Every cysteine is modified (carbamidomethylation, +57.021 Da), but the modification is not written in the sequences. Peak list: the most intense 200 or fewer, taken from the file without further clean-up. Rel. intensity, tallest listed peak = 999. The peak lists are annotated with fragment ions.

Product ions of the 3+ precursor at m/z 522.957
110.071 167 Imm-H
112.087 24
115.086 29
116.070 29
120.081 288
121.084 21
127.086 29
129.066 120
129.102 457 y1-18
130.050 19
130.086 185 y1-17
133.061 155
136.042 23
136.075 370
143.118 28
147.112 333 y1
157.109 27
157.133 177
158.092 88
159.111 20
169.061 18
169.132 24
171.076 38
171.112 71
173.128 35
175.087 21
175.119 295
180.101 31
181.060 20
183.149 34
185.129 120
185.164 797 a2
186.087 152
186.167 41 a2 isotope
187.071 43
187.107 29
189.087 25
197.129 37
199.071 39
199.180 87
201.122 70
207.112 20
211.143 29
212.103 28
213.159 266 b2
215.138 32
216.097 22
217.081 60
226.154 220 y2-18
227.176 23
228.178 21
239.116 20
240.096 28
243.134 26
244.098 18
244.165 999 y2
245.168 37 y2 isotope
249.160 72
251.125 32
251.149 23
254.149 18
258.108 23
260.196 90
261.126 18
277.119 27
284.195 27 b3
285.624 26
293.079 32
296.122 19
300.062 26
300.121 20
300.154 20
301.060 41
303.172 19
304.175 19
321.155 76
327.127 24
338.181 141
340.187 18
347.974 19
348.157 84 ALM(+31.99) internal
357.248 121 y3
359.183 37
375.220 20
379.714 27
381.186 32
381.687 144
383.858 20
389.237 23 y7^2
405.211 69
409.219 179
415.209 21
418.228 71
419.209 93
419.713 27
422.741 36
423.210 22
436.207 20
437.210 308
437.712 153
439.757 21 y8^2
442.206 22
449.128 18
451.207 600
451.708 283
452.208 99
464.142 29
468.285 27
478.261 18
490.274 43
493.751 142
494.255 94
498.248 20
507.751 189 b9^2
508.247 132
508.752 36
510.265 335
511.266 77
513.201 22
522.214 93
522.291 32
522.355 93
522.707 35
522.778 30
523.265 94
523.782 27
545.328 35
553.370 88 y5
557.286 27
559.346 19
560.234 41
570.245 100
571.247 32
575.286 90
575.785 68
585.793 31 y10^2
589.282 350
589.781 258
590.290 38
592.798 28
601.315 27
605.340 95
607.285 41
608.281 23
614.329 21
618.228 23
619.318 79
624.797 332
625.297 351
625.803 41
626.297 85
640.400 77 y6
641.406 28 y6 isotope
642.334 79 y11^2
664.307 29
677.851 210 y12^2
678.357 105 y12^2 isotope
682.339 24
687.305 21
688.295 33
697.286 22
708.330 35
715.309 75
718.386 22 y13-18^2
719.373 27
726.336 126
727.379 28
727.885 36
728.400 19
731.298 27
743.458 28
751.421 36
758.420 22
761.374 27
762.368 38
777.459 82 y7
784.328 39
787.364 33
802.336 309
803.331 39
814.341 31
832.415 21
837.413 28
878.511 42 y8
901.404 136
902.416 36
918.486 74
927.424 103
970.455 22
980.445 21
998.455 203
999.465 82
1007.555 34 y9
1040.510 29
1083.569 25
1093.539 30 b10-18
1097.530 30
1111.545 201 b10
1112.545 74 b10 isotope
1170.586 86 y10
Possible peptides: {"IVALM(+31.99)ETHSPVLPK": 0.90}
PTMs: dioxidation on M5
Theoretical neutral mass: 1565.8487 Da
Matched intensity: 31%
Cleavages seen: 12 of 13
Species: Mus musculus
Neutral mass: 1565.849 Da
Residues the ladder does not order: I1-V2

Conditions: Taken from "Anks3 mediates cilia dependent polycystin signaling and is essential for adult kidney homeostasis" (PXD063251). Organism of origin: Mus musculus. Sample details: strain: Pkd1 flox/flox; Pax8rtTA; TetOCre; material: primary kidney cell culture; extract: anti-Anks3 immunoprecipitate, 75 kDa gel band. Proteins were proteolysed with trypsin. Instrument used: Q Exactive Plus.